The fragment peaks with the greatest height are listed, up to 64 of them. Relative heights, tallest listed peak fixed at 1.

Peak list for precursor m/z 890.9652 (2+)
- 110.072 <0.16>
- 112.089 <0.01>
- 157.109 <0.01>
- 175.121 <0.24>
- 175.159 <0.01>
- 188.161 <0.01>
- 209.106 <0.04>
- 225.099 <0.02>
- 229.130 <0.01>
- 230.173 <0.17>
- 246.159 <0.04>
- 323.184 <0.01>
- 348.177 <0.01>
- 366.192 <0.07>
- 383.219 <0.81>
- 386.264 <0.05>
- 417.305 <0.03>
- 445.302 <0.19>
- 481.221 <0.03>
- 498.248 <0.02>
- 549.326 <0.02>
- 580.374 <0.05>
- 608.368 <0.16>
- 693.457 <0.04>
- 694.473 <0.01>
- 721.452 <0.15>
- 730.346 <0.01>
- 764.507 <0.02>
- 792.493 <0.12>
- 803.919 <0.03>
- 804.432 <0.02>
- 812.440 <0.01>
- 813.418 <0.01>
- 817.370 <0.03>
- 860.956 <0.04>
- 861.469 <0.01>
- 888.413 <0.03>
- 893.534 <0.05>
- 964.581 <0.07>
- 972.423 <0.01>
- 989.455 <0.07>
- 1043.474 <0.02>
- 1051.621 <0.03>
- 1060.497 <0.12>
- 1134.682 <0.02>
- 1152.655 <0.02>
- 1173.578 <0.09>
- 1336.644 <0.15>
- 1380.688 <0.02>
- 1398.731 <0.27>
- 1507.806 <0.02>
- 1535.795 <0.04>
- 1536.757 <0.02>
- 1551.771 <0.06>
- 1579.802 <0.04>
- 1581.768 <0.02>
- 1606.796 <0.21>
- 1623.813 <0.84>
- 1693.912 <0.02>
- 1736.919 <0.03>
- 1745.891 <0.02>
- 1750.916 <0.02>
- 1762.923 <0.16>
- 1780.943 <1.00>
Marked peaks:
imm(H)	110.072
imm(R-NH3)	112.089
y1-H2O	157.109
y1	175.121
int(HA)	209.106
y2-NH3	229.130
cleaved tag	230.173
y2	246.159
y3-NH3	366.192
y3	383.219
a2	417.305
b2	445.302
y4-NH3	481.221
y4	498.248
a3	580.374
b3	608.368
a4	693.457
b4	721.452
y6	730.346
b5	792.493
b13 2+	803.919
y7	817.370
y8	888.413
b6	893.534
b7	964.581
y9-NH3	972.423
y9	989.455
y10-NH3	1043.474
b8	1051.621
y10	1060.497
b9	1152.655
y11	1173.578
y12	1336.644
b11	1398.731
b12	1535.795
y13	1693.912
p	1780.943
Likeliest peptide: SK(+229.16)YLATASTMDHAR (firm, 99%)
Mods: a TMT 6/10/11-plex tag on K2
Formula: C73[13C]4H126N21[15N]O24S
Calculated mass: 1779.9141 Da
Cleavages seen: 13 of 13
Protein: Myelin basic protein (Mbp, P04370)
Organism: Mus musculus

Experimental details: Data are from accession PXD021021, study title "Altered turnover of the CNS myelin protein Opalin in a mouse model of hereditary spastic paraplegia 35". Sample: Mus musculus. Conditions of this sample: material: brain myelin; mixed conditions: wild type and FA2H knockout at 6, 13 and 17 months. The digesting enzyme was trypsin. For these measurements the instrument was LTQ Orbitrap Velos. Peaks come from MaxQuant's processed lists, in which most multiply charged fragments are given as 1+.